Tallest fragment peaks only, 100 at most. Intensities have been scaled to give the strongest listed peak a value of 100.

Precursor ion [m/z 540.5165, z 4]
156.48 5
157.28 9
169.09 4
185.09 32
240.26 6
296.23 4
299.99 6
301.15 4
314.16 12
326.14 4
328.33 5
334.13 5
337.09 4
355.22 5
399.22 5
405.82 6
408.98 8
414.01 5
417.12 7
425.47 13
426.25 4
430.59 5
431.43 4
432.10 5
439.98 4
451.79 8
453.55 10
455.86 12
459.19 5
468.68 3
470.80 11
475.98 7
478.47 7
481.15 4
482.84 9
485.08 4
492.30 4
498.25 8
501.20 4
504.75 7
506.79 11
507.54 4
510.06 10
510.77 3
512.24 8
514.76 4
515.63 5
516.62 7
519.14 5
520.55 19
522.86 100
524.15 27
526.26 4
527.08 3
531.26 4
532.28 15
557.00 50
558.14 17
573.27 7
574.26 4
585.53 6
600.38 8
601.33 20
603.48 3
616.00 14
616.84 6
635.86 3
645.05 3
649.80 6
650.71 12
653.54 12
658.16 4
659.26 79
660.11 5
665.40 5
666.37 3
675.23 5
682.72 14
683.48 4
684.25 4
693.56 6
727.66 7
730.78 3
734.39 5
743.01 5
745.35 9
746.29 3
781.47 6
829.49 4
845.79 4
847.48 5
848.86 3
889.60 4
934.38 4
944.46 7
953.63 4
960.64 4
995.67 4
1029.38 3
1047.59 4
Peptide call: LAEMREETSPAVSVHSSSGGK
Confidence in the match: near certain
Chemical formula: C88H147N27O34S
Calculated mass: 2158.0324 Da
Error: +2.1 ppm
Matched intensity: 33%
Backbone bonds with an ion: 8 of 20
Taxon: Cutibacterium granulosum
Observed mass: 2158.037 Da
Stretches of unproven order: M4-R5, T8-S9, P10-A11, V12-V14, H15-K21
Fragment assignments:
* 185.09 = b(2)
* 314.16 = b(3)
* 520.55 = y(16)^3
* 524.15 = b(9)^2
* 557.00 = y(12)^2
* 601.33 = b(5)
* 616.00 = y(18)^3
* 650.71 = y(14)^2
* 659.26 = y(7)
* 660.11 = y(7) M+1
* 682.72 = y(20)^3
* 944.46 = y(10)
* 1047.59 = b(9)

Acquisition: Sample origin: Cutibacterium granulosum DSM 20700. Proteins were cut into peptides with trypsin. Mass spectrometer Orbitrap Fusion Lumos, fragmentation CID. Fragments were measured at unit resolution, so match them within 0.5 m/z.